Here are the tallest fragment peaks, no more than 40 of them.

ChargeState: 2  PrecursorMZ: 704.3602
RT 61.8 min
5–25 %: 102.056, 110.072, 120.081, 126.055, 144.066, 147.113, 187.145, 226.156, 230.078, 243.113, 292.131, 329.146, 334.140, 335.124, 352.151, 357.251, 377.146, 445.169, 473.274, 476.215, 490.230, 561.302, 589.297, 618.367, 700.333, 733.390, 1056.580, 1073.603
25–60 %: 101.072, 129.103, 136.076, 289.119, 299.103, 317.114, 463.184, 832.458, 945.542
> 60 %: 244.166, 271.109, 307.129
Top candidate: [Acetyl]-EYQIVDNFLPK - leaning
Observed mass: 1406.706 Da
Fragment assignments: y1 +K 147.11, y2 +P 244.17, y3 +L 357.25, y5 +NF 618.37, y6 +D 733.39, y7 +V 832.46, y8 +I 945.54, y8^2 473.27, y9 +Q 1073.60, b2 +[Acetyl]-EY 335.12, b3 +Q 463.18, y1-18 129.10, y2-18 226.16, y9-17 1056.58, b2-18 317.11, b3-18 445.17, a1 144.07, a2 307.13, internal-DN 230.08, internal-YQ 292.13, internal-VDN 329.15, internal-DNF 377.15, internal-VDNF 476.22, internal-DNFL 490.23, immonium Q 101.07, immonium E 102.06, immonium F 120.08, immonium Y 136.08

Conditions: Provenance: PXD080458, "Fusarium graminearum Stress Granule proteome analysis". Organism(s): Fusarium graminearum. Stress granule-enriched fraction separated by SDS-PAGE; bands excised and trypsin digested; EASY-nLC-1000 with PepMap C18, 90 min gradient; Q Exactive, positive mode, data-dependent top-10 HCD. Experimental condition: extract: stress granule-enriched fraction. Protease: trypsin. Spectra were acquired on Q Exactive.